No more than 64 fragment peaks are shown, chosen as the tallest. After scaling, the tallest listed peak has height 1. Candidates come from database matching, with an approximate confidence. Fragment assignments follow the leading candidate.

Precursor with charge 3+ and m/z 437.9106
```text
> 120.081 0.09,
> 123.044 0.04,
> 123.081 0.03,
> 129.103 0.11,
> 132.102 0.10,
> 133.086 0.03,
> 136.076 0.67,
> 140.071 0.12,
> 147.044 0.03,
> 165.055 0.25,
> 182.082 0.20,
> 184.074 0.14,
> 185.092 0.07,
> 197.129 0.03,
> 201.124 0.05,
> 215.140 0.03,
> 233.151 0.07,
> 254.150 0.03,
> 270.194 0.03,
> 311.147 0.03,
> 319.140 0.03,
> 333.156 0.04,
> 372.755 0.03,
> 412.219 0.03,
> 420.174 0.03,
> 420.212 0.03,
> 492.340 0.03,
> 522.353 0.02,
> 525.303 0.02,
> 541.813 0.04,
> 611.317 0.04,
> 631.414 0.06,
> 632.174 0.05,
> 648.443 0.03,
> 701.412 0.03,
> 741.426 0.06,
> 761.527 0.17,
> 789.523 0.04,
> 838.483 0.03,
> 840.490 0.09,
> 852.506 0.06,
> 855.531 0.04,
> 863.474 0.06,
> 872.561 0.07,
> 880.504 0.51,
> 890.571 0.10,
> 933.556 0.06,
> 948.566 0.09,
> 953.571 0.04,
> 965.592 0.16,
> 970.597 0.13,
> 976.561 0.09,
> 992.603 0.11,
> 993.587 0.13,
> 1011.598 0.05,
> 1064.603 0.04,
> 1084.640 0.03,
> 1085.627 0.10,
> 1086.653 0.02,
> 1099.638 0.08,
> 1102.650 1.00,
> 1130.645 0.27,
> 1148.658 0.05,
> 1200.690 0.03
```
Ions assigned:
136.076 → immonium Y
182.082 → y1
185.092 → a2
319.140 → y2
541.813 → y8-NH3 2+
611.317 → b5
701.412 → y5
840.490 → y6-NH3
852.506 → a7
863.474 → b7-NH3
880.504 → b7
953.571 → y7-NH3
965.592 → a8
970.597 → y7
976.561 → b8-NH3
993.587 → b8
1099.638 → y8
1102.650 → a9
1130.645 → b9
1200.690 → y9
Assignment: [-17.0265]-QTEIRLRLHY [confident, 99%]
Mods: cyclisation to pyroglutamate on the N-terminus
Theoretical neutral mass: 1310.7095 Da
Error: +0.3 ppm
Cleavages seen: 7 of 9
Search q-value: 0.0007
From protein: Glycerophosphocholine phosphodiesterase GPCPD1 (GPCPD1, Q9NPB8)
Location: 130-139
Protein's organism: Homo sapiens

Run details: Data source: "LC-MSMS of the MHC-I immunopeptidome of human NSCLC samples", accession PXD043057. Source species: Homo sapiens. Keep in mind that nobody digested this sample with a protease before measuring it. For these measurements the instrument was orbitrap.